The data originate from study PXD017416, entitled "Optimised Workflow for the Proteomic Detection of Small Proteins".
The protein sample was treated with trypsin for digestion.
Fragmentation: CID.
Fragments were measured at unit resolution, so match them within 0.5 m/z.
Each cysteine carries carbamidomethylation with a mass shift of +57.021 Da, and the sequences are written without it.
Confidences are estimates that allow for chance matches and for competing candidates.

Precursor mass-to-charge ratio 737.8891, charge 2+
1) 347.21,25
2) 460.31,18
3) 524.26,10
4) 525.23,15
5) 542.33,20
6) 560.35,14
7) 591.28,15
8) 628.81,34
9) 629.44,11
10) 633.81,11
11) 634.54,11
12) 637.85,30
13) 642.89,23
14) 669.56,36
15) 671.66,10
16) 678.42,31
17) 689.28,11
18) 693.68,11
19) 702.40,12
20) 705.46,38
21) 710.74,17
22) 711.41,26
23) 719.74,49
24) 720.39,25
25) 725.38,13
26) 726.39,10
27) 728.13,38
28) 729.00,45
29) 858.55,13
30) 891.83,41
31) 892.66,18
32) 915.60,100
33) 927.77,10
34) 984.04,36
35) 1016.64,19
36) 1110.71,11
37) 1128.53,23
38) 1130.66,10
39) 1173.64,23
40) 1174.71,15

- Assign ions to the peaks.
  347.21  y3
460.31  y4
542.33  b6-H2O
560.35  b6
591.28  y5
637.85  y12²⁺
642.89  b12²⁺
678.42  b13²⁺
705.46  y6
729.00  prec-H2O²⁺
915.60  y8
1016.64  y9
1110.71  b11-H2O
1128.53  b11
1130.66  y10

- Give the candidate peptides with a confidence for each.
  * SLGSNTPINMIRAT	0.99

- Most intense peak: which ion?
  The ion at m/z 915.60 is y8, corresponding to the last 8 residues (PINMIRAT), charge 1+.

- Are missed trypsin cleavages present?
  The sequence shows 1: after R12.